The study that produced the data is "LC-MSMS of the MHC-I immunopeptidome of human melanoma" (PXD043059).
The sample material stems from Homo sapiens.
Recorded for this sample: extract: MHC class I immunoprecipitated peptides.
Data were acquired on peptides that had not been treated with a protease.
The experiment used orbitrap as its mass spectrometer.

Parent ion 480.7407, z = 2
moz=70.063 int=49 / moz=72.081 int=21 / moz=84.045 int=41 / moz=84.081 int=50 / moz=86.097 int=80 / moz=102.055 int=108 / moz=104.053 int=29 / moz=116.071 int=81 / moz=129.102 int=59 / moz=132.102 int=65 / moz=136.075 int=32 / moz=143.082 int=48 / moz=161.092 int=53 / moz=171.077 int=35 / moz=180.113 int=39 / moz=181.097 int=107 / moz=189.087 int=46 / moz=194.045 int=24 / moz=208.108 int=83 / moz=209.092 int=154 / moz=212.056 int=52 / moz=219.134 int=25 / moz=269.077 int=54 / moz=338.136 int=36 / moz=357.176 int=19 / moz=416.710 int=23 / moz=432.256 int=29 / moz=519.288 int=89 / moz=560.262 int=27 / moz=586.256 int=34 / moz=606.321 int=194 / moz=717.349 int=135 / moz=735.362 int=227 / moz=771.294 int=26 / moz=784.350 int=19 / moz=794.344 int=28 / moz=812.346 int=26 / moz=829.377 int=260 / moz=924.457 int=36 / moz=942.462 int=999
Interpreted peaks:
mz,ion
132.10,y1
219.13,y2
432.26,y4
519.29,y5
606.32,y6
735.36,y7
416.71,y8(2+)
829.38,b8
717.35,y7-18
208.11,b2-18
209.09,b2-17
338.14,b3-17
812.35,b8-17
84.05,immonium E-18
86.10,immonium L/I
102.06,immonium E
Peptide: QPESSRGSL
Conf.: 99%
Alternative assignments: none
Elemental formula: C38H65N13O16
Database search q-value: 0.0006
Source protein: NHS-like protein 1 (NHSL1, Q5SYE7)
Residues the ladder does not order: R6-G7